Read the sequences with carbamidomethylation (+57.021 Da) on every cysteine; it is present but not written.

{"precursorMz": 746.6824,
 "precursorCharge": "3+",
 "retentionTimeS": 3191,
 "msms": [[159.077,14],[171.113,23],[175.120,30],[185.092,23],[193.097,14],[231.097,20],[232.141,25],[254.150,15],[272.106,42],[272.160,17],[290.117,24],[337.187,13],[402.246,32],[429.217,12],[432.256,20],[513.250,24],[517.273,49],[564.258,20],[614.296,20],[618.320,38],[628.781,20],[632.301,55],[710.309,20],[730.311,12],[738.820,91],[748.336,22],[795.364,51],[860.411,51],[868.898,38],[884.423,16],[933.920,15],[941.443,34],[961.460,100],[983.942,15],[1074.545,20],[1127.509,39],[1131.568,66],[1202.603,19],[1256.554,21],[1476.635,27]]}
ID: LGTTEFLGYEGEGHEGEGSIR
Match probability: 99%
Modified residues: none
Formula: C96H144N26O36
Calculated monoisotopic mass: 2237.0237 Da
Cleavages seen: 13 of 20
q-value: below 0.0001
Interpreted peaks: 159.077: internal GT; 171.113: b2; 175.120: y1; 231.097: internal TE; 254.150: b3-H2O; 272.160: b3; 432.256: y4; 564.258: y11++; 618.320: y6; 628.781: y12++; 710.309: y13++; 730.311: y14-NH3++; 738.820: y14++; 795.364: y15++; 868.898: y16++; 884.423: y8; 941.443: y9; 983.942: y18++; 1127.509: y11; 1256.554: y12; 1476.635: y14

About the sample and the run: Sample species: Myxococcus xanthus DK 1622. Experimental condition: strain: DK1622 derivative. The peptides come from proteins digested with trypsin. Which instrument? Q Exactive.